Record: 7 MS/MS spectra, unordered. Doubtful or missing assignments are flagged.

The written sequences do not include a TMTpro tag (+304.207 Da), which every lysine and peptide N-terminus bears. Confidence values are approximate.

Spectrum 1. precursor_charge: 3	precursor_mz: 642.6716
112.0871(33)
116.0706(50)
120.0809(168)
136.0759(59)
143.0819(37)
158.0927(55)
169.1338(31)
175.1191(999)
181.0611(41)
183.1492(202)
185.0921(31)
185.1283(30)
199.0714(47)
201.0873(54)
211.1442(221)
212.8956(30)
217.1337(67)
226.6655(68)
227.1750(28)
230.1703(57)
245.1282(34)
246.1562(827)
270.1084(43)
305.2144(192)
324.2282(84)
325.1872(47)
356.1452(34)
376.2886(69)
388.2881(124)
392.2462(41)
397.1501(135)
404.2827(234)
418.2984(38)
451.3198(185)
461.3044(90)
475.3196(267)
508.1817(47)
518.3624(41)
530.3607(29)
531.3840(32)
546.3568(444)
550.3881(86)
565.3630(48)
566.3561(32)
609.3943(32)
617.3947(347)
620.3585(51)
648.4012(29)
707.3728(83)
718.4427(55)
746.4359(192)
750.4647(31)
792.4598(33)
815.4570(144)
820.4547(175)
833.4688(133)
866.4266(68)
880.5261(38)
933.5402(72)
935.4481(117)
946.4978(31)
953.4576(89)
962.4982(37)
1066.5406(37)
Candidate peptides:
1. VAAAESMPLLLEC(triox)AR - very likely, 90%
Precursor mass error: +0.4 ppm
Peak annotations: y1 (175.1191) | y2 (246.1562) | y3 (397.1501) | y8 (962.4982) | b1 (404.2827) | b2 (475.3196) | b3 (546.3568) | b4 (617.3947) | b5 (746.4359) | b6 (833.4688) | y1-NH3 (158.0927) | y4-H2O (508.1817) | b6-H2O (815.4570) | b7-H2O (946.4978) | a1 (376.2886) | a3 (518.3624) | a5 (718.4427) | internal-AA (143.0819) | internal-PL-CO (183.1492) | internal-AE (201.0873) | internal-PL (211.1442) | internal-LL (227.1750) | internal-PLL (324.2282) | internal-PLLLE (566.3561) | immonium R-NH3 (112.0871) | whole tag (305.2144)

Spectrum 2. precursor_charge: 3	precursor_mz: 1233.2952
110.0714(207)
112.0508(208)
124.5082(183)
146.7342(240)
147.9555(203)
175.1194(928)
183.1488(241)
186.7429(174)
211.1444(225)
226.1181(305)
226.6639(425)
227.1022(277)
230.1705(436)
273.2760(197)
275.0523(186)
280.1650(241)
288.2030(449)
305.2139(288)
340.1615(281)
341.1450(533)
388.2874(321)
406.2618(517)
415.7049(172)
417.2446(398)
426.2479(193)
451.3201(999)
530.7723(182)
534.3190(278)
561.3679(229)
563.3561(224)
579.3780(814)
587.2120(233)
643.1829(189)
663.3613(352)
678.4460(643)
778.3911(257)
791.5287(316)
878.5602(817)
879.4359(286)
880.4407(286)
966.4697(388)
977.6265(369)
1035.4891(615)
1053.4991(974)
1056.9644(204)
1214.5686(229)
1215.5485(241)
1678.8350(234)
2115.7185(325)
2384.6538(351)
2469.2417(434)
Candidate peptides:
1. TQEDTSSPLSAAGQPENMDSQQLVSLVQK selected as M+1 - toss-up, 45%
2. TQEDTSSPLSAAGQPEN(deam)MDSQQLVSLVQK - long shot, 30%
3. TQEDTSSPLSAAGQPENMDSQ(deam)QLVSLVQK - long shot, 5%
4. TQEDTSSPLSAAGQ(deam)PENMDSQQLVSLVQK - long shot, 5%
Deamidation and a 13C precursor both add about 1 Da.
Peak annotations, assuming the first: y1 (451.3201) | y2 (579.3780) | y3 (678.4460) | y4 (791.5287) | y5 (878.5602) | y6 (977.6265) | b1 (406.2618) | b2 (534.3190) | b3 (663.3613) | b4 (778.3911) | b5 (879.4359) | b6 (966.4697) | b7 (1053.4991) | y2-H2O (561.3679) | b7-H2O (1035.4891) | internal-PL-CO (183.1488) | internal-PL (211.1444) | internal-QP (226.1181) | internal-PE (227.1022) | internal-PEN (341.1450) | internal-PENMD (587.2120) | whole tag (305.2139) | b5+i (880.4407)

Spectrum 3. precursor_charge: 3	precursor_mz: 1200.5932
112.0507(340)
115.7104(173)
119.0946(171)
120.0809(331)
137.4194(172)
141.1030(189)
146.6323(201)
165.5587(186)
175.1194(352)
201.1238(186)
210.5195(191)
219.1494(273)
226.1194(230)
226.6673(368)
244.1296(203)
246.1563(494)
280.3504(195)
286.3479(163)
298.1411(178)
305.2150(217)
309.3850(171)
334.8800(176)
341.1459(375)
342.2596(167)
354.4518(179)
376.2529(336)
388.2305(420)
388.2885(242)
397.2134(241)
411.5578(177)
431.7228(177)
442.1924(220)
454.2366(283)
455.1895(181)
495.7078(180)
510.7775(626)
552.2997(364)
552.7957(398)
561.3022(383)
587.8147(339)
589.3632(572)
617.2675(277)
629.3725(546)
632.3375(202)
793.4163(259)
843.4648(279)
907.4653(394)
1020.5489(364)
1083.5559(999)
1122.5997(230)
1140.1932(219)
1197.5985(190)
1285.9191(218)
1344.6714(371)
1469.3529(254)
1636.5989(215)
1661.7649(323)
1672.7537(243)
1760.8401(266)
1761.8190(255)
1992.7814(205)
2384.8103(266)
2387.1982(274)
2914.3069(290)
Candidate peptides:
1. AGGVGM(ox)NLTAADTVIFVDSDFNPQNDLQAAAR selected as M+1 - very likely, 90%
Peak annotations: y1 (175.1194) | y2 (246.1563) | y4 (388.2305) | y6 (629.3725) | y10 (1083.5559) | y11 (1197.5985) | y12 (1344.6714) | y15 (1661.7649) | b1 (376.2529) | b4 (589.3632) | b6 (793.4163) | b7 (907.4653) | b8 (1020.5489) | b7-CH4SO (843.4648) | internal-TAA-H2O (226.1194) | internal-TAA (244.1296) | internal-PQND (455.1895) | immonium F (120.0809) | whole tag (305.2150)

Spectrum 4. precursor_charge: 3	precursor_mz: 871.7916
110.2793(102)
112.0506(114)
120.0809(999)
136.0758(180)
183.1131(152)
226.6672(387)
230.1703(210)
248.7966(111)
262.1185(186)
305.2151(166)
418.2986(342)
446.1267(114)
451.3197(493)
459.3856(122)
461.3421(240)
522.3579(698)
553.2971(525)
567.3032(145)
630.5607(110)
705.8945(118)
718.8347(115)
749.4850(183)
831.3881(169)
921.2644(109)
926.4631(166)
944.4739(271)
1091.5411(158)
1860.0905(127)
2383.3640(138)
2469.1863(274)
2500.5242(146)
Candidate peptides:
1. IC(diox)DYLFNVSDSSALNLAK - toss-up, 40%
Peak annotations: y1 (451.3197) | y2 (522.3579) | y4 (749.4850) | b1 (418.2986) | b2 (553.2971) | b4 (831.3881) | b5 (944.4739) | b6 (1091.5411) | b5-H2O (926.4631) | internal-FN (262.1185) | immonium F (120.0809) | immonium Y (136.0758) | whole tag (305.2151)

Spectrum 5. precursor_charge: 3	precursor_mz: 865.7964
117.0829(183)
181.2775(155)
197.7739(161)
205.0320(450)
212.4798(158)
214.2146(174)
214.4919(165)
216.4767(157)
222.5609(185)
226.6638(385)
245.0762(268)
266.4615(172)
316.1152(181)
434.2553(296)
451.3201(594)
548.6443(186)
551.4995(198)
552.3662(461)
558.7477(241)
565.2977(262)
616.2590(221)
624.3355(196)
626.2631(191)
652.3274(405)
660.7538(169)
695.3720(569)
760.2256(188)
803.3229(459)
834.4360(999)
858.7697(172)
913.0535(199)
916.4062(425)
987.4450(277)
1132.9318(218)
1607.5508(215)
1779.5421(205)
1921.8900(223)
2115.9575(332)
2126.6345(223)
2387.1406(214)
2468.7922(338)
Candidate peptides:
1. EMSC(triox)IAEDVIIVTSSLTK - toss-up, 40%
Peak annotations: y1 (451.3201) | y2 (552.3662) | b1 (434.2553) | b2 (565.2977) | b3 (652.3274) | b4 (803.3229) | b5 (916.4062) | b6 (987.4450) | a3 (624.3355) | internal-AED (316.1152)

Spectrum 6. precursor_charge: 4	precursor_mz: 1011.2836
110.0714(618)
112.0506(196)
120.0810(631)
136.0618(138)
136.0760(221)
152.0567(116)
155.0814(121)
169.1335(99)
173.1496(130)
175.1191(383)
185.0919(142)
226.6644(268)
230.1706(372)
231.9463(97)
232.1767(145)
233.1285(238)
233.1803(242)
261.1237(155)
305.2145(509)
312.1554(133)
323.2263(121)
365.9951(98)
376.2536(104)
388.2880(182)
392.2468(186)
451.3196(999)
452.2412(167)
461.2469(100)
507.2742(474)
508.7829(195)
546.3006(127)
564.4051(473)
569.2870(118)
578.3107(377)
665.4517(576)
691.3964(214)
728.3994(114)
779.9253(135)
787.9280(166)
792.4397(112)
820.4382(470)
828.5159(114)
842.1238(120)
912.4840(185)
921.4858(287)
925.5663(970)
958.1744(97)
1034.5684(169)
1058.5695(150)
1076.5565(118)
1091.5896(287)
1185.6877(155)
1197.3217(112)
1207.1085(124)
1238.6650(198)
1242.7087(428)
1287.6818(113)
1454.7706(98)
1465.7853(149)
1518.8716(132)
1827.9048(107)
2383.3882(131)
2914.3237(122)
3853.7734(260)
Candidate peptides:
1. SDALETLGFLNHYQM(ox)KNPN(deam)GPYPYTLK selected as M+1 - very likely, 85%
Peak annotations: y1 (451.3196) | y2 (564.4051) | y3 (665.4517) | y4 (828.5159) | y5 (925.5663) | y7 (1185.6877) | y8 (1242.7087) | b1 (392.2468) | b2 (507.2742) | b3 (578.3107) | b4 (691.3964) | b5 (820.4382) | b6 (921.4858) | b7 (1034.5684) | b8 (1091.5896) | b9 (1238.6650) | b11 (1465.7853) | a5 (792.4397) | internal-GP (155.0814) | internal-PY-CO (233.1285) | internal-PY (261.1237) | immonium H (110.0714) | immonium F (120.0810) | immonium Y (136.0760) | whole tag (305.2145)

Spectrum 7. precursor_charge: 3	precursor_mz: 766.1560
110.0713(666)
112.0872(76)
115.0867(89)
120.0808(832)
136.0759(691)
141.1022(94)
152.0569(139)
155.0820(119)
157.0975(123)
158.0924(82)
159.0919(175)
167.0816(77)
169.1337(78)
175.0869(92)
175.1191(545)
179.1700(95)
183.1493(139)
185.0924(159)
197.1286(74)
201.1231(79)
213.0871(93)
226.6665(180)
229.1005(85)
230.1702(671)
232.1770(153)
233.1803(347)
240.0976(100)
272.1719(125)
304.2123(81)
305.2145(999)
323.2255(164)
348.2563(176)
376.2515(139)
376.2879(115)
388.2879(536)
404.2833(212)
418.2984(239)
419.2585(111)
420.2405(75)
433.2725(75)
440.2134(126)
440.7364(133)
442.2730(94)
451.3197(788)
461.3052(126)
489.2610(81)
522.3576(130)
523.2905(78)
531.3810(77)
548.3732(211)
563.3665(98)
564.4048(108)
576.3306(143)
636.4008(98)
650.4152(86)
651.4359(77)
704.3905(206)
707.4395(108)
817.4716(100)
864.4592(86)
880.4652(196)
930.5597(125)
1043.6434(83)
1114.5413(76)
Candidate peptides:
1. VGDQILLAIKGQK selected as M+1 - near certain, 99%
Peak annotations: y1 (451.3197) | y3 (636.4008) | b1 (404.2833) | b2 (461.3052) | b3 (576.3306) | b4 (704.3905) | b5 (817.4716) | b6 (930.5597) | b7 (1043.6434) | a1 (376.2879) | whole tag (305.2145)

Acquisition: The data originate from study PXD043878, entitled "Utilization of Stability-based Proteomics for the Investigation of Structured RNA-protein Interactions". Sample source (organism): Homo sapiens. Sample conditions: strain: LNCaP; material: nuclear lysate. Enzymatic digestion was performed using trypsin. The spectra come from Orbitrap Exploris 480, and fragmentation was by HCD.